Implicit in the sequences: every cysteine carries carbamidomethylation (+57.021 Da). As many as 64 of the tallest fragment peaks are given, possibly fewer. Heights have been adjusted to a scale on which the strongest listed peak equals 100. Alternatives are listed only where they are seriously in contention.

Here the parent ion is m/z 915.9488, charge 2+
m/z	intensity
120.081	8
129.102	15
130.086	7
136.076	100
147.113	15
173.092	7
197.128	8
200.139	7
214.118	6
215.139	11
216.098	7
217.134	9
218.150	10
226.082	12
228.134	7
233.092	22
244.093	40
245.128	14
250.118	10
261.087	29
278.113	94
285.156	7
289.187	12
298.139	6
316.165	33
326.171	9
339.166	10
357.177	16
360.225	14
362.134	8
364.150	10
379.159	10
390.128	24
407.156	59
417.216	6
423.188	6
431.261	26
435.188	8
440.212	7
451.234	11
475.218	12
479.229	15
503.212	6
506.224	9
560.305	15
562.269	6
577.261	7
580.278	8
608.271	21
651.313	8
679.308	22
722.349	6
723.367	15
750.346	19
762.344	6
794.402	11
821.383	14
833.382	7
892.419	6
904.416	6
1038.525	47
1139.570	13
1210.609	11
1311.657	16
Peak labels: 147.113 (y1 +K), 218.150 (y2 +A), 289.187 (y3 +A), 360.225 (y4 +A), 431.261 (y5 +A), 560.305 (y6 +E), 723.367 (y7 +Y), 794.402 (y8 +A), 1038.525 (y10 +PF), 1139.570 (y11 +T), 1210.609 (y12 +A), 1311.657 (y13 +T), 278.113 (b2 +YN), 407.156 (b3 +E), 129.102 (y1-H2O), 130.086 (y1-NH3), 200.139 (y2-H2O), 261.087 (b2-NH3), 390.128 (b3-NH3), 503.212 (b4-NH3), 250.118 (a2), 379.159 (a3), 173.092 (int. TA), 197.128 (int. LT-H2O), 214.118 (int. AAA), 215.139 (int. LT), 216.098 (int. NE-CO), 217.134 (int. PF-CO), 226.082 (int. NE-H2O), 244.093 (int. NE), 245.128 (int. PF), 285.156 (int. AAAA), 316.165 (int. PFA), 339.166 (int. NEL-H2O), 357.177 (int. NEL), 364.150 (int. AYE), 417.216 (int. ATPF), 435.188 (int. AYEA), 479.229 (int. PFAY), 608.271 (int. PFAYE), 679.308 (int. PFAYEA), 120.081 (immonium F), 136.076 (immonium Y)
Call: YNELTATPFAYEAAAAK (confident)
Calculated mass: 1829.8836 Da
Precursor mass error: -0.3 ppm
Cleavages seen: 14 of 16
Protein's organism: Treponema denticola
Neutral mass: 1829.883 Da
Order not shown by the fragments: Y1-N2, P8-F9

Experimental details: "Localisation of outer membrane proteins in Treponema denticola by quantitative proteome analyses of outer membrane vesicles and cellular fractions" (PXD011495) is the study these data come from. Sample: Treponema denticola ATCC 35405. The sample: strain: ATCC 35405. Protease used: trypsin. Data acquired on Q Exactive.